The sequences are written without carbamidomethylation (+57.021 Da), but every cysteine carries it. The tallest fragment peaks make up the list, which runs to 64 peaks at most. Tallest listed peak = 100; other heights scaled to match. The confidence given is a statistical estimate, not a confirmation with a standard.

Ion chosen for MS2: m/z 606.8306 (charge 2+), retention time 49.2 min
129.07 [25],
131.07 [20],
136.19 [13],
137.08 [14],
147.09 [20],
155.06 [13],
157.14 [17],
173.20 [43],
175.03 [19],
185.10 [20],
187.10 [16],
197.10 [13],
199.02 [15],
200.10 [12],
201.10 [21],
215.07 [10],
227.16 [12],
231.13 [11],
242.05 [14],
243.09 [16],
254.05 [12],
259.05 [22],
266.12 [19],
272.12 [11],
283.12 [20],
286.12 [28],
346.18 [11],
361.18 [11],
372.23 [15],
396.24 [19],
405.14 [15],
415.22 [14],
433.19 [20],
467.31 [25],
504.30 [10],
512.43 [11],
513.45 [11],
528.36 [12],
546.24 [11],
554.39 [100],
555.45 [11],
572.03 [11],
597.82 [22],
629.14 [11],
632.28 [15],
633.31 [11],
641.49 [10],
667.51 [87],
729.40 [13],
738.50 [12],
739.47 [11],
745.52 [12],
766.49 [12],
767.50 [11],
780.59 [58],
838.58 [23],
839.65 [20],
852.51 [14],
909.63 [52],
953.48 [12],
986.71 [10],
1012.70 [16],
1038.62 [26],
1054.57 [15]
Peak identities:
* 155.06 = y1
* 283.12 = y2
* 396.24 = y3
* 467.31 = y4
* 554.39 = y5
* 667.51 = y6
* 780.59 = y7
* 909.63 = y8
* 1038.62 = y9
* 175.03 = b2
* 433.19 = b4
* 546.24 = b5
* 137.08 = y1-H2O
* 157.14 = b2-H2O
* 286.12 = b3-H2O
* 415.22 = b4-H2O
* 147.09 = a2
* 405.14 = a4
* 597.82 = prec-H2O^2+
* 555.45 = y5 iso1
Matches: {"SSEELLSALQK(+8)": 0.99}
Mods: a heavy SILAC label on K11; Calculated mass: 1211.6489 Da; Precursor mass error: -1.8 ppm; Share of listed intensity explained: 48%; Bond coverage: 9 of 10; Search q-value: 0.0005

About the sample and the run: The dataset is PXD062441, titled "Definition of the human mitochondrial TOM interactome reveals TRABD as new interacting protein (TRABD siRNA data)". Source organism: Homo sapiens. Sample details: strain: HEK293 Flp-In T-REx; material: whole cell lysate; medium: SILAC DMEM high glucose with 10% dialyzed FBS; time: 72 h after siRNA transfection; silac mix: TRABD siRNA versus non-targeting siRNA. The digesting enzyme was trypsin. Tandem mass spectra were obtained on Orbitrap Ascend by means of HCD fragmentation. Fragment tolerance: 0.5 m/z.